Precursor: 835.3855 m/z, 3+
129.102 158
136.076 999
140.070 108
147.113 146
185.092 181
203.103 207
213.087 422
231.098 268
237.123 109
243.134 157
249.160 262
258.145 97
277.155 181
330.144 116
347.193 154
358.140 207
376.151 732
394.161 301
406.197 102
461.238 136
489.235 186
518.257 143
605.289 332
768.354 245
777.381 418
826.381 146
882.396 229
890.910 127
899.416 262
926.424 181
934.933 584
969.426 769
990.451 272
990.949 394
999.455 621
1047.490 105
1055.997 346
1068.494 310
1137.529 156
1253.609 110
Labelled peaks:
147.113  y1 +K
347.193  y3 +AE
461.238  y4 +N
518.257  y5 +G
605.289  y6 +S
768.354  y7 +Y
882.396  y8 +N
969.426  y9 +S
1068.494  y10 +V
899.416  y16++
934.933  y17++ +A
999.455  y18++ +E
1055.997  y19++ +L
1137.529  y20++ +Y
231.098  b2 +ET
394.161  b3 +Y
129.102  y1-H2O
258.145  y2-H2O
826.381  y15-NH3++
890.910  y16-NH3++
926.424  y17-NH3++
990.451  y18-H2O++
990.949  y18-NH3++
1047.490  y19-NH3++
213.087  b2-H2O
376.151  b3-H2O
489.235  b4-H2O
203.103  a2
243.134  LE internal
249.160  YL-CO internal
277.155  YL internal
406.197  YLE internal
136.076  Y immonium
Possible sequences: {"ETYLEAENGKDK[+58.0055]VSNYSGNAEK": 0.35, "ETYLEAENGK[+58.0055]DKVSNYSGNAEK": 0.35}
Same sequence; the site is what is uncertain.

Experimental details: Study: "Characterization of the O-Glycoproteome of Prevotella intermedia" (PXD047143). This sample is of Prevotella intermedia ATCC 25611 = DSM 20706 origin. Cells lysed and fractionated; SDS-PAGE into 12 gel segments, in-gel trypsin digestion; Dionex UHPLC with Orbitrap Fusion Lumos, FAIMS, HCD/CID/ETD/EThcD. Recorded for this sample: strain: ATCC 25611. The peptides come from proteins digested with trypsin. Instrument of acquisition: Orbitrap Fusion Lumos.